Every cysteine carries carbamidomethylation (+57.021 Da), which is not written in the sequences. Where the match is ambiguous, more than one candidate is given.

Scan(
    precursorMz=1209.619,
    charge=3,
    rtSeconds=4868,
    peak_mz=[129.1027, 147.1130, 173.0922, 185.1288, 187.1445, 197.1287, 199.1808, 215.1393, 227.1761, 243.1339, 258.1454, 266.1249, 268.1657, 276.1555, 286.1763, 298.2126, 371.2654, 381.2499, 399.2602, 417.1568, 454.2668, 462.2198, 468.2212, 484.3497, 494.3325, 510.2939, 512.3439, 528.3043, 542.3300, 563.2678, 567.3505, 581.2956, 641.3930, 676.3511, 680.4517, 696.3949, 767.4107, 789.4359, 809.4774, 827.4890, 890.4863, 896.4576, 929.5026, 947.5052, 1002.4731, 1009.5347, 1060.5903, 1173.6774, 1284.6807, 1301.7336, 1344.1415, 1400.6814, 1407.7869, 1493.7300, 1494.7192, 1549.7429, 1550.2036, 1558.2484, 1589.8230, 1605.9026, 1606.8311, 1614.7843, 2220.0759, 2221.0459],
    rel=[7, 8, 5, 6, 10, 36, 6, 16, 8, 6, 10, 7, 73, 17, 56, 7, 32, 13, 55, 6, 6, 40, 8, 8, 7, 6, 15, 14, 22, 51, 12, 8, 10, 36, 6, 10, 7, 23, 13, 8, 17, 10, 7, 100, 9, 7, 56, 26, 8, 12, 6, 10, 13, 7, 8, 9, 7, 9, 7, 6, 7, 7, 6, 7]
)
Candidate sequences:
- LTALIESVLTTHQPTW(ox)DDCQQLLGTLLTGEEK | 65%
- LTALIESVLTTHQP(ox)TWDDCQQLLGTLLTGEEK | 5%
Localization is not certain.
Measured neutral mass: 3625.835 Da
Peaks accounted for, assuming the first:
y9+: 947.5052
b3-H2O+: 268.1657
b3+: 286.1763
y10+: 1060.5903
b4+: 399.2602
y5+: 563.2678
y4+: 462.2198
b2-H2O+: 197.1287
y6+: 676.3511
a4+: 371.2654
y11+: 1173.6774
y7+: 789.4359
y8+: 890.4863
y2+: 276.1555
b2+: 215.1393
b5+: 512.3439
b8-H2O+: 809.4774
b4-H2O+: 381.2499
b13+: 1407.7869
y12+: 1301.7336
a2+: 187.1445
b6+: 641.3930
y2-H2O+: 258.1454
y24++: 1400.6814
y27++: 1558.2484
y17-H2O++: 1002.4731
y27-NH3++: 1549.7429
y1+: 147.1130
a5+: 484.3497
int LI: 227.1761
int TTHQ: 468.2212
b8+: 827.4890
y1-H2O+: 129.1027
int HQ: 266.1249
b5-H2O+: 494.3325
int ALI: 298.2126
y14+: 1589.8230
y26++: 1493.7300
y28++: 1614.7843
y9-H2O+: 929.5026
int CQQ: 417.1568
int AL: 185.1288
y23++: 1344.1415
int IE: 243.1339
int LI-CO: 199.1808
int TA: 173.0922

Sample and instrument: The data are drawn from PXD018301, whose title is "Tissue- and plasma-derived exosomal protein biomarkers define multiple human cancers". Species listed for the study: Homo sapiens and Mus musculus. The study profiles the proteome of exosomes and exomeres from cancer cell lines, tissue explants, plasma and other bodily fluids to find pan-exosome markers and cancer-specific exosomal protein biomarkers. The sample: strain: AsPC-1 (pancreatic cancer cell line); material: exosomes from cell culture supernatant; extract: sequential ultracentrifugation, tryptic digest. Digested with trypsin. For these spectra the fragmentation method was HCD.